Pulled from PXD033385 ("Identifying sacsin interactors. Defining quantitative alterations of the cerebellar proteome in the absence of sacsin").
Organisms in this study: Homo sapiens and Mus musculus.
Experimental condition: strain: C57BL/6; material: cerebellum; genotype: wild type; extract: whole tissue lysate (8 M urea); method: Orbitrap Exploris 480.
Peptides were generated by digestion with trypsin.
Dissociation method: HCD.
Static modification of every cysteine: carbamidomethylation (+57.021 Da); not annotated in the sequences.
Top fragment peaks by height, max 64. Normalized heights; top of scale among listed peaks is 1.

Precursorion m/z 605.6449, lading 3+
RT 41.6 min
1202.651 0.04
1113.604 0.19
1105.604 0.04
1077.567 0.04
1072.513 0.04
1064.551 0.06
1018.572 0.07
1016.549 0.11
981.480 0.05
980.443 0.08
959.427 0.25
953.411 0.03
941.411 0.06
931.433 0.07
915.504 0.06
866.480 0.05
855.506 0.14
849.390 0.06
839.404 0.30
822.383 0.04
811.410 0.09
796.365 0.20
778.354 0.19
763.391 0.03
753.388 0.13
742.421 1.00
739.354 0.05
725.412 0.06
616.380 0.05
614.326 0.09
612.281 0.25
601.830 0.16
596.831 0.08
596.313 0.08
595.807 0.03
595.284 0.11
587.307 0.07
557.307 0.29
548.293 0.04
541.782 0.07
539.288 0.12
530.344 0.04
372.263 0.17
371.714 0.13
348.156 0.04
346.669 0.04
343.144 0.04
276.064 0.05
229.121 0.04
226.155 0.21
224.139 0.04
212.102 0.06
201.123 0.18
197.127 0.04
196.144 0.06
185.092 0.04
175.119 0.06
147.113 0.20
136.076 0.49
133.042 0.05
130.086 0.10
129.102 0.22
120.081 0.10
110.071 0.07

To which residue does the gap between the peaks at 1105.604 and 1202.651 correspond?
The two peaks differ by 97.047; this matches proline (P), residue mass 97.053.

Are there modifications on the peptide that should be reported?
Yes. Reportable: cyclisation to pyroglutamate on the N-terminus.

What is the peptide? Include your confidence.
[Gln->pyro-Glu]-QLICDPSYIPDRVQK (strong)

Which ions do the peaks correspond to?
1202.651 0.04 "y10"
1113.604 0.19 "unassigned"
1105.604 0.04 "y9"
1077.567 0.04 "unassigned"
1072.513 0.04 "unassigned"
1064.551 0.06 "unassigned"
1018.572 0.07 "y8"
1016.549 0.11 "unassigned"
981.480 0.05 "unassigned"
980.443 0.08 "unassigned"
959.427 0.25 "unassigned"
953.411 0.03 "unassigned"
941.411 0.06 "unassigned"
931.433 0.07 "unassigned"
915.504 0.06 "unassigned"
866.480 0.05 "unassigned"
855.506 0.14 "y7"
849.390 0.06 "unassigned"
839.404 0.30 "unassigned"
822.383 0.04 "unassigned"
811.410 0.09 "unassigned"
796.365 0.20 "unassigned"
778.354 0.19 "unassigned"
763.391 0.03 "unassigned"
753.388 0.13 "unassigned"
742.421 1.00 "y6"
739.354 0.05 "y12(2+)"
725.412 0.06 "unassigned"
616.380 0.05 "unassigned"
614.326 0.09 "unassigned"
612.281 0.25 "unassigned"
601.830 0.16 "y10(2+)"
596.831 0.08 "unassigned"
596.313 0.08 "int. PDRVQ"
595.807 0.03 "unassigned"
595.284 0.11 "unassigned"
587.307 0.07 "unassigned"
557.307 0.29 "unassigned"
548.293 0.04 "unassigned"
541.782 0.07 "unassigned"
539.288 0.12 "unassigned"
530.344 0.04 "y4"
372.263 0.17 "unassigned"
371.714 0.13 "y6(2+)"
348.156 0.04 "int. PSY"
346.669 0.04 "unassigned"
343.144 0.04 "unassigned"
276.064 0.05 "unassigned"
229.121 0.04 "unassigned"
226.155 0.21 "unassigned"
224.139 0.04 "unassigned"
212.102 0.06 "unassigned"
201.123 0.18 "unassigned"
197.127 0.04 "a2"
196.144 0.06 "unassigned"
185.092 0.04 "unassigned"
175.119 0.06 "unassigned"
147.113 0.20 "y1"
136.076 0.49 "Y immonium"
133.042 0.05 "C(cam) immonium"
130.086 0.10 "y1-17"
129.102 0.22 "y1-18"
120.081 0.10 "unassigned"
110.071 0.07 "unassigned"

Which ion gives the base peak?
The ion observed at m/z 742.421 is y6. It represents the last 6 residues (PDRVQK), charge 1+.

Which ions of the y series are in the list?
y1, y4, y6, y7, y8, y9, y10 and y12.

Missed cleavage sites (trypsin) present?
The number of missed sites is 1: after R12.

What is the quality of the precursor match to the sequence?
Calculated m/z: 605.6417; error: +5.3 ppm.